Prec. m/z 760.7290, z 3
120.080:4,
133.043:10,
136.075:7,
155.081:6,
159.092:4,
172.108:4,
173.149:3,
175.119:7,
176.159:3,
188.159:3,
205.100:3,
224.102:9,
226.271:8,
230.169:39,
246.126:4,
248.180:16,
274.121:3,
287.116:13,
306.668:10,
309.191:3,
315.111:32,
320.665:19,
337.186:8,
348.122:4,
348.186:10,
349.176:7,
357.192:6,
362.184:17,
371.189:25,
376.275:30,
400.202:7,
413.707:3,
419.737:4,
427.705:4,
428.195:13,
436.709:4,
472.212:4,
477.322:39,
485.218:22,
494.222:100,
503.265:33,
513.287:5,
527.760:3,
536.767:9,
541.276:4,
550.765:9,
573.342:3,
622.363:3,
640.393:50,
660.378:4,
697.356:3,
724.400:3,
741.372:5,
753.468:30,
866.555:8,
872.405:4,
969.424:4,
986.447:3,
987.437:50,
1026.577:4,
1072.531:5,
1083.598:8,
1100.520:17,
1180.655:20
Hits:
  [TMT6plex]-TGDHTMDIPGC[Carbamidomethyl]LLYTK[TMT6plex] (99%)
Modified residues: a TMT 6/10/11-plex tag on the N-terminus, carbamidomethylation on C11 and a TMT 6/10/11-plex tag on K16
Formula: C94[13C]8H164N22[15N]2O30S2
Calculated mass: 2279.1696 Da
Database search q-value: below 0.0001
Protein: Queuine tRNA-ribosyltransferase accessory subunit 2 (QTRT2, Q9H974)
Location: 23-38
Order not fixed by the main ion series: T1-D3, L13-Y14
Assigned peaks:
m/z 133.043: imm C(cam)
m/z 136.075: imm Y
m/z 155.081: internal PG
m/z 230.169: tag ion
m/z 246.126: internal C[Carbamidomethyl]L-CO
m/z 274.121: internal C[Carbamidomethyl]L
m/z 315.111: internal PGC[Carbamidomethyl]
m/z 320.665: b4 2+
m/z 348.122: internal TMD
m/z 362.184: b5-H2O 2+
m/z 371.189: b5 2+
m/z 376.275: y1
m/z 427.705: b6-H2O 2+
m/z 428.195: internal IPGC[Carbamidomethyl]
m/z 436.709: b6 2+
m/z 477.322: y2
m/z 485.218: b7-H2O 2+
m/z 494.222: b7 2+
m/z 503.265: b3
m/z 541.276: internal PGC[Carbamidomethyl]LL
m/z 550.765: b8 2+
m/z 741.372: b5
m/z 753.468: y4
m/z 866.555: y5
m/z 872.405: b6
m/z 969.424: b7-H2O
m/z 987.437: b7
m/z 1026.577: y6
m/z 1072.531: a8
m/z 1083.598: y7
m/z 1100.520: b8
m/z 1180.655: y8

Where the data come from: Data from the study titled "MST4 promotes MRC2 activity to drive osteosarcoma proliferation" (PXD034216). Taxon: Homo sapiens. Recorded for this sample: strain: SaOS-2; material: osteosarcoma cells; tmt mix: MST4 overexpression and empty vector control, three replicates each. The protease here was trypsin. Fragmentation was carried out by HCD, with Orbitrap Fusion as the instrument.